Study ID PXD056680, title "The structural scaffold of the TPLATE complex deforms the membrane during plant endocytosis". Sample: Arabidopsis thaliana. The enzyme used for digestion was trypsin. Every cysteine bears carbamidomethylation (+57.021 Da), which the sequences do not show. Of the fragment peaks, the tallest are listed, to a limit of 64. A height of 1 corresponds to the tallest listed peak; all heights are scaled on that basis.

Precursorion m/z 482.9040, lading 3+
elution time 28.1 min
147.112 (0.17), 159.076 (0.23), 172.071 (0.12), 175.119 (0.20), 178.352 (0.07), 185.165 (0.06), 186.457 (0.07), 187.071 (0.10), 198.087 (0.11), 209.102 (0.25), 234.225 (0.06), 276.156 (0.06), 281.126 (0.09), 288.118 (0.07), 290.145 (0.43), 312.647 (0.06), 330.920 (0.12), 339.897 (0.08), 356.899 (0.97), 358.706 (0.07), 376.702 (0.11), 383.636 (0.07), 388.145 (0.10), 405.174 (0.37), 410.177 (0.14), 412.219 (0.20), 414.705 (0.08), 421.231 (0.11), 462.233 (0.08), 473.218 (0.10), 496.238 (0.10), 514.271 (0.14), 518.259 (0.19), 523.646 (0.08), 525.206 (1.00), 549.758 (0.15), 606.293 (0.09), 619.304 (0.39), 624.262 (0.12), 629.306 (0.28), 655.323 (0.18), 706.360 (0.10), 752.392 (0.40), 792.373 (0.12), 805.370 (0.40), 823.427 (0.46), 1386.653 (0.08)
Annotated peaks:
y1: 147.112
y4: 496.238
y7: 752.392
y7^2+: 376.702
y8: 823.427
y8^2+: 412.219
y13^2+: 655.323
b2: 209.102
b4: 410.177
b5: 525.206
b6: 624.262
b9-H2O: 805.370
internal ASND: 388.145
Interpretation: HASNDVAGAKN[Deamidated]SFK
Probability: 0.95
Error: +0.2 ppm | Share of listed intensity explained: 40% | Measured neutral mass: 1445.690 Da | Residues whose order the peaks leave open: S3-N4, G8-K10, N11-F13